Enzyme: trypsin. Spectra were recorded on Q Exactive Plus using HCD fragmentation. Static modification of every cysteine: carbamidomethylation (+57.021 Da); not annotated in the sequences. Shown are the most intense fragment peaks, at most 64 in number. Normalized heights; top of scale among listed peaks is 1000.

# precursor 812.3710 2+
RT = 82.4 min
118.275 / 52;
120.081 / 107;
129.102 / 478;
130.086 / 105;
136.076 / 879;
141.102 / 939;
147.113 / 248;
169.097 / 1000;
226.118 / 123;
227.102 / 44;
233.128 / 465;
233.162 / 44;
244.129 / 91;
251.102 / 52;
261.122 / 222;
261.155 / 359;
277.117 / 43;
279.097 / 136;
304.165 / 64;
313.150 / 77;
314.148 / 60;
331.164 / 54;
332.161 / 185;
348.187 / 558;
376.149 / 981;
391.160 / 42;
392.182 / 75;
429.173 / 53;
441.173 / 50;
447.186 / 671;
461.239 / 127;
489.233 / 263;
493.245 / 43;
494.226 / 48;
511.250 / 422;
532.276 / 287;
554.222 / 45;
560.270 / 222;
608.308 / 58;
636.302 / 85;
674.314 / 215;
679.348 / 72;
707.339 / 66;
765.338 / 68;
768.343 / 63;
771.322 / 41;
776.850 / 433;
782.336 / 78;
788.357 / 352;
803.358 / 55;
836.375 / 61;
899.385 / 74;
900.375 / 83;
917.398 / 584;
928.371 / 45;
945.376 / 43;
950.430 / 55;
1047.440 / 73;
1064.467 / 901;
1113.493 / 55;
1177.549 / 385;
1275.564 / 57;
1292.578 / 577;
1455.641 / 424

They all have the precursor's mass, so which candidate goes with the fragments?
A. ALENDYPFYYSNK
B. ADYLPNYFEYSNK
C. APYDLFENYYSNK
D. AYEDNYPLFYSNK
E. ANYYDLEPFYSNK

Select C (APYDLFENYYSNK).

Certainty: 0.99
Peak annotations: 120.081 [F immonium]; 129.102 [y1-H2O]; 130.086 [y1-NH3]; 136.076 [Y immonium]; 141.102 [a2]; 147.113 [y1]; 169.097 [b2]; 233.128 [internal PY-CO]; 244.129 [y2-NH3]; 251.102 [internal YS]; 261.122 [internal PY]; 261.155 [y2]; 277.117 [internal FE]; 279.097 [internal YD]; 304.165 [a3]; 314.148 [b3-H2O]; 331.164 [y3-NH3]; 332.161 [b3]; 348.187 [y3]; 376.149 [internal PYD]; 391.160 [internal FEN]; 392.182 [internal YDL]; 429.173 [b4-H2O]; 441.173 [internal NYY]; 447.186 [b4]; 489.233 [internal PYDL]; 493.245 [y4-H2O]; 494.226 [y4-NH3]; 511.250 [y4]; 532.276 [a5]; 554.222 [internal FENY]; 560.270 [b5]; 636.302 [internal PYDLF]; 674.314 [y5]; 679.348 [a6]; 707.339 [b6]; 768.343 [y12-NH3²⁺]; 776.850 [y12²⁺]; 788.357 [y6]; 803.358 [precursor-H2O²⁺]; 836.375 [b7]; 899.385 [y7-H2O]; 900.375 [y7-NH3]; 917.398 [y7]; 950.430 [b8]; 1047.440 [y8-NH3]; 1064.467 [y8]; 1113.493 [b9]; 1177.549 [y9]; 1292.578 [y10]; 1455.641 [y11]